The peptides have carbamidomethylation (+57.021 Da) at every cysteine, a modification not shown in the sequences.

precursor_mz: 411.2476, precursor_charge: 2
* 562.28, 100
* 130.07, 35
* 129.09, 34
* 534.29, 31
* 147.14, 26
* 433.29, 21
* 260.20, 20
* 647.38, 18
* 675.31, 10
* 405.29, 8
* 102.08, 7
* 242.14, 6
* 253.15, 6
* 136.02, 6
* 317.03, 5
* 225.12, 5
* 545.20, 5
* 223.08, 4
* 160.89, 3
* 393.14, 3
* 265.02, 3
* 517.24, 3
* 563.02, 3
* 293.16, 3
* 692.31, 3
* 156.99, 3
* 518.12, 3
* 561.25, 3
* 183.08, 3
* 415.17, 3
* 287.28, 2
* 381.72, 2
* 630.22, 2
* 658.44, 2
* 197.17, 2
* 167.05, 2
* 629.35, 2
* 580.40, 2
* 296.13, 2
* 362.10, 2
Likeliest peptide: QLFGTKK - 45%; alternatively KIFQASK - 5%; alternatively KLFQASK - 5%; alternatively something unlisted - 45%
Explained peaks (top candidate):
130.07 → y1-NH3
129.09 → y1-H2O
147.14 → y1
433.29 → y4
647.38 → a6
675.31 → b6
242.14 → b2
225.12 → b2-NH3
415.17 → y4-H2O

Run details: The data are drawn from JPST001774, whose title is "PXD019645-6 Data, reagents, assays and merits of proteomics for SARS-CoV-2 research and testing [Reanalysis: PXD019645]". enzyme=trypsin. The mass spectrometer used for acquisition was Orbitrap Fusion Lumos. Low-resolution MS/MS; allow 0.5 m/z on fragment masses.